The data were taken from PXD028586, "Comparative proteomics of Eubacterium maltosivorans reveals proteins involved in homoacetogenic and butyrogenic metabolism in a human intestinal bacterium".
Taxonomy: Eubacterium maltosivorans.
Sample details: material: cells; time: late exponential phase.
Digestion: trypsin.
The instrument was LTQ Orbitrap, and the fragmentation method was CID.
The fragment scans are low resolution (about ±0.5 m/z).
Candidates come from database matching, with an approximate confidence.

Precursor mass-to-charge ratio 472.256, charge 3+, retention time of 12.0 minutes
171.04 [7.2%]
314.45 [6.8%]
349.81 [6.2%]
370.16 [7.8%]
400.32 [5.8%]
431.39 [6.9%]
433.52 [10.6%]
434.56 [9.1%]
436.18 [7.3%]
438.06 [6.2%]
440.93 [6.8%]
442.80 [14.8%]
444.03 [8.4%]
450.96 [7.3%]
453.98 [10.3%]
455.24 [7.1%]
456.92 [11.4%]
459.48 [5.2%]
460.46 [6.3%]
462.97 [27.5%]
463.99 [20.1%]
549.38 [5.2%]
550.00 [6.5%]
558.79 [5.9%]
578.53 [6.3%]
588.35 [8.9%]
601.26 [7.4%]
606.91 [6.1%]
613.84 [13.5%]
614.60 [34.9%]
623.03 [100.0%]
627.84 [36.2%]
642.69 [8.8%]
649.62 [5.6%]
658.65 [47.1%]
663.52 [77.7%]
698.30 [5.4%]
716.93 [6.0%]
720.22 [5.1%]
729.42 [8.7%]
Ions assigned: 588.35 is y6; 558.79 is y11²⁺; 623.03 is y12²⁺ +Q; 658.65 is y13²⁺ +A; 171.04 is b2 +VA; 698.30 is b7; 349.81 is b7²⁺; 627.84 is b12²⁺; 663.52 is b13²⁺ +A; 442.80 is b13³⁺; 613.84 is y12-H2O²⁺
Proposed peptides:
* VAQKAEAEEKGLAA [secure]
Calculated mass: 1413.7464 Da; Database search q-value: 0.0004; Source protein: Alanine:cation symporter family protein (CPZ25_017315, A0A4P9CBL1); Location: 490-503; Taxon: Eubacterium maltosivorans; Observed mass: 1413.746 Da; Order not fixed by the main ion series: K4-A7, E9-L12